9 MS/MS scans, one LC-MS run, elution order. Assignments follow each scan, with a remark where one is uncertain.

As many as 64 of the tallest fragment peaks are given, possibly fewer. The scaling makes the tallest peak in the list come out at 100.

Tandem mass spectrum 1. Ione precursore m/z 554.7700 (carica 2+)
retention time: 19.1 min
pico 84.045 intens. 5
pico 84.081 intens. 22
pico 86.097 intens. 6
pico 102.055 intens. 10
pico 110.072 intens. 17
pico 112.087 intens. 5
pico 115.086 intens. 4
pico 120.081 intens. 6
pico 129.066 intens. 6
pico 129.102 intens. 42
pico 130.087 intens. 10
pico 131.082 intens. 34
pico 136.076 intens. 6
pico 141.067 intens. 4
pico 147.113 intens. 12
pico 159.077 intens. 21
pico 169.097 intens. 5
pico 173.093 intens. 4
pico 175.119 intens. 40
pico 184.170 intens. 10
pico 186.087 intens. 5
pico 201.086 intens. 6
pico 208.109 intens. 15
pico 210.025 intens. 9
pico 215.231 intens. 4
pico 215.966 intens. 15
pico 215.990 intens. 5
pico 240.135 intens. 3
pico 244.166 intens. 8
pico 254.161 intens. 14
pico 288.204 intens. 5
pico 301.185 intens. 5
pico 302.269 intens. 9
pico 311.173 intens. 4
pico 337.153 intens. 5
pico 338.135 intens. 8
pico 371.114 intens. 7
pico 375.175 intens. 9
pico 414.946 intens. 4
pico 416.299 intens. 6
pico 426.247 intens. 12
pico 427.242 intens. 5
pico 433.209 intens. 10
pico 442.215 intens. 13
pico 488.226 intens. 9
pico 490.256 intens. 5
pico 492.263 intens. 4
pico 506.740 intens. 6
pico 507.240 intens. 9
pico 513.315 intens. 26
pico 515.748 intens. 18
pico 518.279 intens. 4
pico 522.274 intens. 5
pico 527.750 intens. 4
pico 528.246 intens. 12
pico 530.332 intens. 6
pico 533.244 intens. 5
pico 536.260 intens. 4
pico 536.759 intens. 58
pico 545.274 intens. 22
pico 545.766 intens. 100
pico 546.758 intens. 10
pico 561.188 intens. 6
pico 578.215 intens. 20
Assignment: none found
Observed mass: 1107.525 Da

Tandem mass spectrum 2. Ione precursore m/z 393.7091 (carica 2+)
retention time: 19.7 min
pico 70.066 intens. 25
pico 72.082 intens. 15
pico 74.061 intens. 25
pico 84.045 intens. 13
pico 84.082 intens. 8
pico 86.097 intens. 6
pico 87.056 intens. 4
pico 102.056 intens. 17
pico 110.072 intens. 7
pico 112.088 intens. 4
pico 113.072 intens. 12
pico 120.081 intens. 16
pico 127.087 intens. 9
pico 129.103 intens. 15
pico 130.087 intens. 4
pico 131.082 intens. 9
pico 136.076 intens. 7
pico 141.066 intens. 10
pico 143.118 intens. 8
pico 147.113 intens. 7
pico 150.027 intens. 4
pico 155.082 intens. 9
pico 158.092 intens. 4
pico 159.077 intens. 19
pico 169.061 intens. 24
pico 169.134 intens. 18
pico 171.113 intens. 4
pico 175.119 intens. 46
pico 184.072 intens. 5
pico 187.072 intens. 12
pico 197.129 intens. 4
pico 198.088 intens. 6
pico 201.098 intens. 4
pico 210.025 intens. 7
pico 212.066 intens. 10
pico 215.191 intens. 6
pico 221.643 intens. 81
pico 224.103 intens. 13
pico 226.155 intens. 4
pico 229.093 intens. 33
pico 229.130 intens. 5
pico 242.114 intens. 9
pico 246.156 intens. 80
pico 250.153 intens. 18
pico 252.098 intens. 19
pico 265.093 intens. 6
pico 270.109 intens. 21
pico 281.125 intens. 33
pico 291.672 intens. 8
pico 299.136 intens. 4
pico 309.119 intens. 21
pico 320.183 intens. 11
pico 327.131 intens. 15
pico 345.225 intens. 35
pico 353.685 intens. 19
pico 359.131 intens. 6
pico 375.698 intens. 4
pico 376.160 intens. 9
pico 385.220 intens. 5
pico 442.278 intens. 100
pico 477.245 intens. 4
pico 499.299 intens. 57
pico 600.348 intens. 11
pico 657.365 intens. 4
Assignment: EGTGPVAR
Probability: 98%
Modifications: none | Chemical formula: C32H55N11O12 | Theoretical neutral mass: 785.4032 Da | Backbone bonds with an ion: 7 of 7 | Source protein: peptidylprolyl isomerase (Esi_0002_0313, D7FQE6) | Taxon: Ectocarpus siliculosus | Observed mass: 785.404 Da
Fragment annotation:
- 70.066: imm(P)
- 72.082: imm(V)
- 74.061: imm(T)
- 84.045: imm(E-H2O)
- 102.056: a1
- 112.088: imm(R-NH3)
- 127.087: GP-CO internal
- 143.118: VA-CO internal
- 155.082: GP internal
- 158.092: y1-NH3
- 159.077: a2
- 169.061: b2-H2O
- 169.134: PV-CO internal
- 171.113: VA internal
- 175.119: y1
- 187.072: b2
- 197.129: PV internal
- 221.643: y4++
- 229.130: y2-NH3
- 246.156: y2
- 250.153: y5++
- 270.109: b3-H2O
- 291.672: y6-H2O++
- 320.183: y7-H2O++
- 327.131: b4-H2O
- 345.225: y3
- 442.278: y4
- 499.299: y5
- 600.348: y6
- 657.365: y7

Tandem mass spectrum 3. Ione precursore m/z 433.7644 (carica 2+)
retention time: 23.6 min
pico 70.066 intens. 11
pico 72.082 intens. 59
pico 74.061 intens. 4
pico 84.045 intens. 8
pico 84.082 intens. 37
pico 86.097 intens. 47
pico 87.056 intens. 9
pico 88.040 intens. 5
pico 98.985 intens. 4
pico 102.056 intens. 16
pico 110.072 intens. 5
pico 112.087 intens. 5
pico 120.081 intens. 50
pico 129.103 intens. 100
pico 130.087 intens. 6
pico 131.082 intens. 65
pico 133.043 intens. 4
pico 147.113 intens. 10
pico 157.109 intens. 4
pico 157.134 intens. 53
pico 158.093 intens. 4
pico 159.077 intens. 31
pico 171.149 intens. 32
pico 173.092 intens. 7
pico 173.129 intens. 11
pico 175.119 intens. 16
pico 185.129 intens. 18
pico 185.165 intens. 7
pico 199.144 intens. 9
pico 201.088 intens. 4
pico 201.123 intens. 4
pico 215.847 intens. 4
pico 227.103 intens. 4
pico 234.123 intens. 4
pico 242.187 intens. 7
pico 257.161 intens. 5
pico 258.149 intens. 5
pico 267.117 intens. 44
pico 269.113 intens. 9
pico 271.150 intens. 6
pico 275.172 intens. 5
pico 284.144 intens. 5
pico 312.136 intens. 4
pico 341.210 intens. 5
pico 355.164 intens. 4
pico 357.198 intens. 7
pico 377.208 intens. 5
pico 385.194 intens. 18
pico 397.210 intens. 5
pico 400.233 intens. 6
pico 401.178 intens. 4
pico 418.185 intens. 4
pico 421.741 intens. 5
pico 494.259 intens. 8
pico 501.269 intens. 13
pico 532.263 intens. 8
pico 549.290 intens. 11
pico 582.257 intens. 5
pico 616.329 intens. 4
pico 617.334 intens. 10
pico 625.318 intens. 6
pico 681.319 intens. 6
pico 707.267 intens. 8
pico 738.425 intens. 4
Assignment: KGPALPGAR
Probability: 70%
Observed mass: 865.514 Da
Fragment annotation:
- 70.066: imm(P)
- 84.082: imm(K-NH3)
- 86.097: imm(L/I)
- 112.087: imm(R-NH3)
- 157.109: y1-H2O
- 158.093: y1-NH3
- 175.119: y1
- 257.161: y5++
- 341.210: y7++
- 400.233: y4
- 738.425: y8

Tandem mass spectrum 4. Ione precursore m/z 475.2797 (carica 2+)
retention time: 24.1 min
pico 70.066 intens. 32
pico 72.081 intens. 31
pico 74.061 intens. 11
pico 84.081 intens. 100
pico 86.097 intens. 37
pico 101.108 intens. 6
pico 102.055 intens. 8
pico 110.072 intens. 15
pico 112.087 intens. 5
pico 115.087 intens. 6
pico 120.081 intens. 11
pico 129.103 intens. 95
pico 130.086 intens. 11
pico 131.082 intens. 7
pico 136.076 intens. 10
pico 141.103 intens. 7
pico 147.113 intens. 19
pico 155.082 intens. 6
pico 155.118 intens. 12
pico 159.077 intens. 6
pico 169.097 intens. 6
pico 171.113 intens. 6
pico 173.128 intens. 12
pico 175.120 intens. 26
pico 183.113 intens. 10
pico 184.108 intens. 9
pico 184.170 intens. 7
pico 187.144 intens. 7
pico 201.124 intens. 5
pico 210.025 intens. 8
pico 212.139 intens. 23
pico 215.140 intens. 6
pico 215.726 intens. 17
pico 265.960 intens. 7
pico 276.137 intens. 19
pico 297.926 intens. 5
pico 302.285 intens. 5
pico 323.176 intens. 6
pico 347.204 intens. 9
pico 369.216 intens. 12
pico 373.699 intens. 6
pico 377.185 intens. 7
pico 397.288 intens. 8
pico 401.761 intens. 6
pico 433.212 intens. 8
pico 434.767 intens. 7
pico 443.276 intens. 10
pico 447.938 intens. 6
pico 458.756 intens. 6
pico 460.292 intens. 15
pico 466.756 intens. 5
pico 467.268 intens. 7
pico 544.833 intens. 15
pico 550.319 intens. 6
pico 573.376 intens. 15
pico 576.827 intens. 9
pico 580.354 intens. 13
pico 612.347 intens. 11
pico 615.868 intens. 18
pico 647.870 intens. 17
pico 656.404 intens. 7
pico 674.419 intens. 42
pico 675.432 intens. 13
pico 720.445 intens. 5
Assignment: M[Oxidation]KTLLATR
Probability: 90%
Modifications: oxidation on M1 | Chemical formula: C40H76N12O12S | Theoretical neutral mass: 948.5426 Da | Backbone bonds with an ion: 6 of 7 | Source protein: Large ribosomal subunit protein uL6 alpha-beta domain-containing protein (Esi_0010_0136, D8LC26) | Taxon: Ectocarpus siliculosus | Observed mass: 948.545 Da
Fragment annotation:
- 74.061: imm(T)
- 84.081: imm(K-NH3)
- 86.097: imm(L/I)
- 101.108: imm(K)
- 112.087: imm(R-NH3)
- 175.120: y1
- 212.139: b2-CH4SO
- 276.137: b2
- 347.204: y3
- 377.185: b3
- 401.761: y7++
- 460.292: y4
- 573.376: y5
- 656.404: y6-H2O
- 674.419: y6

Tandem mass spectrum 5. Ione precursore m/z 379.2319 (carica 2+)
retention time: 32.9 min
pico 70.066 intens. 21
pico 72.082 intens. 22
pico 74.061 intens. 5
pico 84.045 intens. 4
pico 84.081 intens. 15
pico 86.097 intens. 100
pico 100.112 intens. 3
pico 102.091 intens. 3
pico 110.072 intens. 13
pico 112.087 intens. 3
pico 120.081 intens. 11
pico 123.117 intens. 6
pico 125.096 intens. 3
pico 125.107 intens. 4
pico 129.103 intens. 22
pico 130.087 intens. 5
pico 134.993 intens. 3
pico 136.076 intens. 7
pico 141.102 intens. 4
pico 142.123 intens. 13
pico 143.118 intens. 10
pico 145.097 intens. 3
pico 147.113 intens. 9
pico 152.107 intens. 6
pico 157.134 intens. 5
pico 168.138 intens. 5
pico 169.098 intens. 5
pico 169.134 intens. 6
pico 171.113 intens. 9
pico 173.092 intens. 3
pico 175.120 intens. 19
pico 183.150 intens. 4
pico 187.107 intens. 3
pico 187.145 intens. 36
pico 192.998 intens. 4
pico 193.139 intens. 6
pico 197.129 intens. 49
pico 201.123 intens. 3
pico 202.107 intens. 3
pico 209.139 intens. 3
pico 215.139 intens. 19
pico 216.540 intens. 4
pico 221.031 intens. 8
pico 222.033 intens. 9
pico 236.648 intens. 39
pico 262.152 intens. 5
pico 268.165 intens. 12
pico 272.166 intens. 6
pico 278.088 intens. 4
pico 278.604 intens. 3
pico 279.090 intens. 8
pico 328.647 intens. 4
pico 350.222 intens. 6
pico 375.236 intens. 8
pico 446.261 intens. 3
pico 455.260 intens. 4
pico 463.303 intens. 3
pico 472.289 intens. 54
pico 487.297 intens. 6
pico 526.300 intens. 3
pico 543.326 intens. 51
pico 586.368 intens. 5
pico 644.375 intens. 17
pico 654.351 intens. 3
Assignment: LTAPLSR
Probability: 95%
Modifications: none | Chemical formula: C33H60N10O10 | Theoretical neutral mass: 756.4494 Da | Backbone bonds with an ion: 6 of 6 | Source protein: Short-chain dehydrogenase (Esi_0052_0193, D8LPM3) | Taxon: Ectocarpus siliculosus | Observed mass: 756.449 Da
Fragment annotation:
- 70.066: imm(P)
- 74.061: imm(T)
- 86.097: imm(L/I)
- 112.087: imm(R-NH3)
- 141.102: AP-CO internal
- 145.097: TA-CO internal
- 169.098: AP internal
- 173.092: TA internal
- 175.120: y1
- 187.145: a2
- 197.129: b2-H2O
- 201.123: LS internal
- 215.139: b2
- 236.648: y4++
- 262.152: y2
- 268.165: b3-H2O
- 272.166: y5++
- 375.236: y3
- 455.260: y4-NH3
- 472.289: y4
- 526.300: y5-NH3
- 543.326: y5
- 644.375: y6

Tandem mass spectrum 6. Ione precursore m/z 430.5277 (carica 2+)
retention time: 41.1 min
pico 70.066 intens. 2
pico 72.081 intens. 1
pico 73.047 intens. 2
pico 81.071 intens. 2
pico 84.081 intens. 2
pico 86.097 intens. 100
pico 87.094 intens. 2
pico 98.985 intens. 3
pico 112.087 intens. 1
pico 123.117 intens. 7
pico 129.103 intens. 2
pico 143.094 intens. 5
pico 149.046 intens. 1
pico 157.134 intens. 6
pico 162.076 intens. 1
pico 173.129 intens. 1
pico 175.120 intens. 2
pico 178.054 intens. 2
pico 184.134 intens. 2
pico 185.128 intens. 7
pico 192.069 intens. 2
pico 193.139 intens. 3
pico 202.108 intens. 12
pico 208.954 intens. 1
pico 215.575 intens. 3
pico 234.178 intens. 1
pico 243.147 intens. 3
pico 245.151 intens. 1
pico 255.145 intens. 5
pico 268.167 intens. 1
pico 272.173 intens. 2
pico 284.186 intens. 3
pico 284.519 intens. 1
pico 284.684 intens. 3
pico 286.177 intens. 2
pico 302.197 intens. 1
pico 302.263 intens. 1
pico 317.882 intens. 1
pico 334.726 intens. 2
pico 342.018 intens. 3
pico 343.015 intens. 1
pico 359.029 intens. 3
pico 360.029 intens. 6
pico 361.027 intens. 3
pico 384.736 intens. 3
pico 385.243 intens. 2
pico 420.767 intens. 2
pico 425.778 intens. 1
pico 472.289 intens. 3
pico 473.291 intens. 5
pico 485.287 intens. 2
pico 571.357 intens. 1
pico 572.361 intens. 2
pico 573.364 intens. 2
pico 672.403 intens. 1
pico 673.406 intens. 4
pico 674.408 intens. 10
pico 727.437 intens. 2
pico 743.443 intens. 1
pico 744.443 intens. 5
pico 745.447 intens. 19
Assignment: unidentified
Observed mass: 859.041 Da

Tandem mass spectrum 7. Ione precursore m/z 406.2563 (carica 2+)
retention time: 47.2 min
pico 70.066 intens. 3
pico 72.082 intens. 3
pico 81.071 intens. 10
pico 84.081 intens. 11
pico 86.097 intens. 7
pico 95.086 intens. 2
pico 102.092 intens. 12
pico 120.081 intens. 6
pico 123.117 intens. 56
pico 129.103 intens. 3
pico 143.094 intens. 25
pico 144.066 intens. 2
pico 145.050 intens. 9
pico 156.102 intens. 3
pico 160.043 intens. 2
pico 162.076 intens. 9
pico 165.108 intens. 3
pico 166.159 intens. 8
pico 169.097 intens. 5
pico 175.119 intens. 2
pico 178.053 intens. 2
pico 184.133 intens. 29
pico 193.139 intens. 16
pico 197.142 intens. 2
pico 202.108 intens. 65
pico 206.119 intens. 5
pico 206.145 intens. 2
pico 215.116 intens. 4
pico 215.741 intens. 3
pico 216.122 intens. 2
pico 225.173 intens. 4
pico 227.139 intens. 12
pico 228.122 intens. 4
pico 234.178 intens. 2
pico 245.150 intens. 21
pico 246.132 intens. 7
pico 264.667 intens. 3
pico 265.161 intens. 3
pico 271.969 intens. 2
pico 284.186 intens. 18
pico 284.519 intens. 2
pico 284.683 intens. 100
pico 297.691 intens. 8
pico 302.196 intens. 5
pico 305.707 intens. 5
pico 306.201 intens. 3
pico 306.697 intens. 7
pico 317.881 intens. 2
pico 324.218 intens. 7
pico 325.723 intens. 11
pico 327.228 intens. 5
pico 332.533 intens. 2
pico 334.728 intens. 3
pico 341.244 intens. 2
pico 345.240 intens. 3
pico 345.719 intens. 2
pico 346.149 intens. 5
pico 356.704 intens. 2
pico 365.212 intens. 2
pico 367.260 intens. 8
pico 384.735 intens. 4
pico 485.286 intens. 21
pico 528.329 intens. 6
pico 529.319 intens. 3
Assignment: no confident match
Observed mass: 810.498 Da

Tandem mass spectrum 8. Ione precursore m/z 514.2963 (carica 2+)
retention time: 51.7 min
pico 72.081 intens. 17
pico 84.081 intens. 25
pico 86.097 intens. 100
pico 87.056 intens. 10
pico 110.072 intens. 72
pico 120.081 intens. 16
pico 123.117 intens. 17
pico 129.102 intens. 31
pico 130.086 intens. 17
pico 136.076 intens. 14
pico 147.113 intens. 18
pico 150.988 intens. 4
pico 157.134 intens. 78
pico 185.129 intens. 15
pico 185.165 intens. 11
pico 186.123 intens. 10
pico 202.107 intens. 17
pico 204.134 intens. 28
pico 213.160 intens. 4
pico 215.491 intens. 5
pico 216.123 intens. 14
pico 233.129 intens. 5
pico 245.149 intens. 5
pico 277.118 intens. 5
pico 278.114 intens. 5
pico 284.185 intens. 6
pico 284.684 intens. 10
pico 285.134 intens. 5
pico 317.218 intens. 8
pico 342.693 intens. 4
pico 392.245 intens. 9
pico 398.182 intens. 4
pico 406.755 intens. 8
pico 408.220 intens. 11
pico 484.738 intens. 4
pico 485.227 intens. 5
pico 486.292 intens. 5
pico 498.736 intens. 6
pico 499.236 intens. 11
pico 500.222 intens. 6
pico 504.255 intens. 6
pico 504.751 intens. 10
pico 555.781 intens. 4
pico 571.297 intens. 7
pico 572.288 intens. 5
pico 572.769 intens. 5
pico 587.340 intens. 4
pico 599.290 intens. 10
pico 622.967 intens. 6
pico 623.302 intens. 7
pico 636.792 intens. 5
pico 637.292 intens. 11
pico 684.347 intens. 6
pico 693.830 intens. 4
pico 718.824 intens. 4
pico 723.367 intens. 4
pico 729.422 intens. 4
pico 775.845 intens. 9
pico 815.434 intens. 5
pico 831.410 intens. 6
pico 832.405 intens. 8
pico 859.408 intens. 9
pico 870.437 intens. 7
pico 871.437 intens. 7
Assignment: IVPMTPELK
Probability: 60%
Observed mass: 1026.578 Da
Fragment annotation:
- 72.081: imm(V)
- 84.081: imm(K-NH3)
- 86.097: imm(L/I)
- 129.102: y1-H2O
- 130.086: y1-NH3
- 147.113: y1
- 185.165: a2
- 213.160: b2
- 408.220: y7++
- 486.292: y4
- 587.340: y5
- 815.434: y7
Another precursor seems to contribute: ALNDRNVPYHFEYNLGK (4+, m/z 513.26): b2 185.129, y2 204.134, y3 317.218, b6 684.347, y6 723.367, y7 870.437

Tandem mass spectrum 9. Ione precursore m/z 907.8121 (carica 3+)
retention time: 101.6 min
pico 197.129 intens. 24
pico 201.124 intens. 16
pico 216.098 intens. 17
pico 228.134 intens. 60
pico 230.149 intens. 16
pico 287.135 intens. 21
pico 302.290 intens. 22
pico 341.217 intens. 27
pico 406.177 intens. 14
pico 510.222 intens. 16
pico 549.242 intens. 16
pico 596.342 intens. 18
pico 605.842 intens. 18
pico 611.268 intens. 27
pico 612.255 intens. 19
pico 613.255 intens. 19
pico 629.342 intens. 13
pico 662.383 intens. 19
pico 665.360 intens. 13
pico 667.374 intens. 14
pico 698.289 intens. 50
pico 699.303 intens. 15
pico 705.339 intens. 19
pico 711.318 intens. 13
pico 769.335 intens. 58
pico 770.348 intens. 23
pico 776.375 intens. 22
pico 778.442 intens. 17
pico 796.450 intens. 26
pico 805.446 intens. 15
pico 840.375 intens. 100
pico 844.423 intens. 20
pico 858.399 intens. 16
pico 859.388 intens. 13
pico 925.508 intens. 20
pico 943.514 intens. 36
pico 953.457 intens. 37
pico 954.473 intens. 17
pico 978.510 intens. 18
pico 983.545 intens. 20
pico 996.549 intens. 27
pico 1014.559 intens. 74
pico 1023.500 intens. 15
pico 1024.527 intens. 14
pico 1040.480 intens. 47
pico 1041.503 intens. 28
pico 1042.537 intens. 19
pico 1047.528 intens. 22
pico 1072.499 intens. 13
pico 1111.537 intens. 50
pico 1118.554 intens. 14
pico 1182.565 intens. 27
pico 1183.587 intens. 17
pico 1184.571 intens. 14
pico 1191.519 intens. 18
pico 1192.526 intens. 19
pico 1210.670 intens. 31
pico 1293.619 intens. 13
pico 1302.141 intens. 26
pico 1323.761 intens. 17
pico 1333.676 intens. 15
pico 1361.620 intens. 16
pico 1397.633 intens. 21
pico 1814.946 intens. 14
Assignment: unknown
Observed mass: 2720.414 Da

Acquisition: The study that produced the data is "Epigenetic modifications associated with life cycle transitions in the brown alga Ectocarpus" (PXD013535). Species: Ectocarpus siliculosus. Sample conditions: strain: Ec32; material: histones from isolated nuclei; extract: acid-extracted histones, SDS-PAGE gel band, protease digest. Cleavage enzyme: trypsin. MS instrument: Q Exactive HF-X | fragmentation: HCD.